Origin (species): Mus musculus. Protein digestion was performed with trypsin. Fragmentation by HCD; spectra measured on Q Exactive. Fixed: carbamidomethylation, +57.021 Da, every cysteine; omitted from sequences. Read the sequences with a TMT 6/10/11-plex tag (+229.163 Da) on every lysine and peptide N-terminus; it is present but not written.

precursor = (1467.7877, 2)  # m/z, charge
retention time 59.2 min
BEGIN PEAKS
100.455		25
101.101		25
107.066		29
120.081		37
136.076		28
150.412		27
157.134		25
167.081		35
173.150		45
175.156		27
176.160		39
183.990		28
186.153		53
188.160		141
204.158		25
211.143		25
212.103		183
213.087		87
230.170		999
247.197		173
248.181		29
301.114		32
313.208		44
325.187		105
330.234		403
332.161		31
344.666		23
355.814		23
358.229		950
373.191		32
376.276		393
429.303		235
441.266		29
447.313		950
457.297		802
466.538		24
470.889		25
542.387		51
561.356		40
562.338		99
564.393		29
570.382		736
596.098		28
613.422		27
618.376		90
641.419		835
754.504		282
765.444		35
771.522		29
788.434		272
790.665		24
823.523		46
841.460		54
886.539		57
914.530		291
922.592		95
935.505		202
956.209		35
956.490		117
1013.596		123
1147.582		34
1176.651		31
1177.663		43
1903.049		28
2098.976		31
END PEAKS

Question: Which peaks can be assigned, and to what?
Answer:
376.276	y1 +K
447.313	y2 +A
562.338	y3 +D
788.434	y5 +PE
935.505	y6 +F
1147.582	y8 +PD
358.229	b1 +Q
457.297	b2 +V
570.382	b3 +L
641.419	b4 +A
754.504	b5 +L
914.530	b6 +C
1013.596	b7 +V
330.234	a1
429.303	a2
542.387	a3
613.422	a4
886.539	a6
212.103	int(PN)
213.087	int(PD)
325.187	int(PNL)
373.191	int(LCV)
120.081	immonium F
136.076	immonium Y
230.170	cleaved tag

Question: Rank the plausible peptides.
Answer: {"QVLALCVYPNLLSSPDFPEDAK": 0.99}

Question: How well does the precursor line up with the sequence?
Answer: From the calculated m/z, 1467.7880, an error of -0.2 ppm follows.